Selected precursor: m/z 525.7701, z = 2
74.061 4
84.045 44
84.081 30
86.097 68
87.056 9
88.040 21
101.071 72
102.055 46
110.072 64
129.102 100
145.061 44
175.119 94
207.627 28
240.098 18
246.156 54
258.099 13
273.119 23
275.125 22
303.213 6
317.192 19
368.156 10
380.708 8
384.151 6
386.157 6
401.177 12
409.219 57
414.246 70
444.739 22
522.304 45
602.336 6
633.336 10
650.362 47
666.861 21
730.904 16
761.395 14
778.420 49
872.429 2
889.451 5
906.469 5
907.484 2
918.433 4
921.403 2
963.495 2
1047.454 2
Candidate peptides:
1) SGQQQLYAR - high
Modifications: none
Formula: C44H71N15O15
Precursor error: +0.2 ppm
Explained intensity: 54%
Cleavages seen: 8 of 8
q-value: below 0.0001
Protein: Zinc finger protein GLI2 (Gli2, Q0VGT2)
Position in protein: 1355-1363
Organism: Mus musculus
Stretches of unproven order: none
Ion assignments: y1 at 175.119, y2 at 246.156, y3 at 409.219, y4 at 522.304, y5 at 650.362, y6 at 778.420, y8 at 963.495, b2 at 145.061, b3 at 273.119, b4 at 401.177, y5-NH3 at 633.336, y6-NH3 at 761.395, y7-NH3 at 889.451, b4-NH3 at 384.151, imm. Q-NH3 at 84.045, imm. L/I at 86.097, imm. Q at 101.071

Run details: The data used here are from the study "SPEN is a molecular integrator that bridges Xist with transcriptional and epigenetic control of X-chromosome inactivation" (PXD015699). organism=Mus musculus. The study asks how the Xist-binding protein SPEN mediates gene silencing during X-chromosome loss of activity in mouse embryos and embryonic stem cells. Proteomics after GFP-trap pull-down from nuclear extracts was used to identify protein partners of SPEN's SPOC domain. Conditions of this sample: material: nuclear extract; extract: GFP-trap immunoprecipitate. Digest: trypsin. Run on Q Exactive HF-X, fragmented with HCD.